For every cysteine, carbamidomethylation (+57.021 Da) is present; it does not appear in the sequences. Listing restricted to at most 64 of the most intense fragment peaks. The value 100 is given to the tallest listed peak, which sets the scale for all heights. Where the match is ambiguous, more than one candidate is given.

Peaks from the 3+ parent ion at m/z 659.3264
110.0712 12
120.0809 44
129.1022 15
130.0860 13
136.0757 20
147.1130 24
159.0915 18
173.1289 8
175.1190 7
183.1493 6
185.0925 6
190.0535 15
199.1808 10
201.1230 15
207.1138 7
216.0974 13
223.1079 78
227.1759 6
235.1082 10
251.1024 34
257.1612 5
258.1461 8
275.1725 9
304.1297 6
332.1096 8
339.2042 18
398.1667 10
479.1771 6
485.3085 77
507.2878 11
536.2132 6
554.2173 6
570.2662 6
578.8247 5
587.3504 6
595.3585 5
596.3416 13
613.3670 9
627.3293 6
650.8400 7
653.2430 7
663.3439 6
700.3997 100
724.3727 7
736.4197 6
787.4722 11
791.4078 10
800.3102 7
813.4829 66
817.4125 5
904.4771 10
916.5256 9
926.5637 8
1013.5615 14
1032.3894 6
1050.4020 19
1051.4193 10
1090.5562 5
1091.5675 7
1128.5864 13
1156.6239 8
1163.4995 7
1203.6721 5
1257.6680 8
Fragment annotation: 147.1130 y(1) +K, 275.1725 y(2) +Q, 485.3085 y(4) +PL, 613.3670 y(5) +Q, 700.3997 y(6) +S, 813.4829 y(7) +I, 926.5637 y(8) +I, 1156.6239 y(10) +DD, 1257.6680 y(11) +T, 251.1024 b(2) +SY, 398.1667 b(3) +F, 1050.4020 b(9), 1163.4995 b(10) +I, 129.1022 y(1)-H2O, 130.0860 y(1)-NH3, 257.1612 y(2)-H2O, 258.1461 y(2)-NH3, 596.3416 y(5)-NH3, 554.2173 b(5)-H2O, 1032.3894 b(9)-H2O, 223.1079 a(2), 173.1289 int IS-CO, 199.1808 int II-CO, 201.1230 int IS, 207.1138 int FS-CO, 216.0974 int SQ, 227.1759 int II, 235.1082 int FS, 332.1096 int TDD, 339.2042 int QPL, 479.1771 int FTDD, 120.0809 imm F, 136.0757 imm Y
Possible peptides:
* SYFSSFTDDIISQPLQK, 99%
Mods: none
Molecular formula: C90H134N20O30
Precursor mass error: -0.1 ppm
Matched intensity: 73%
Bonds covered: 11 of 16
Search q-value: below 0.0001
Neutral mass: 1974.957 Da

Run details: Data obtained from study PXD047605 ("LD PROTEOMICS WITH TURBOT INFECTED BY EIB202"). The sample was obtained from Scophthalmus maximus. Sample details: material: liver lipid droplets; time: 48 hours post-injection; treatment: PBS injection (control). Proteins were digested with trypsin. How were the spectra acquired? On Q Exactive HF, using HCD.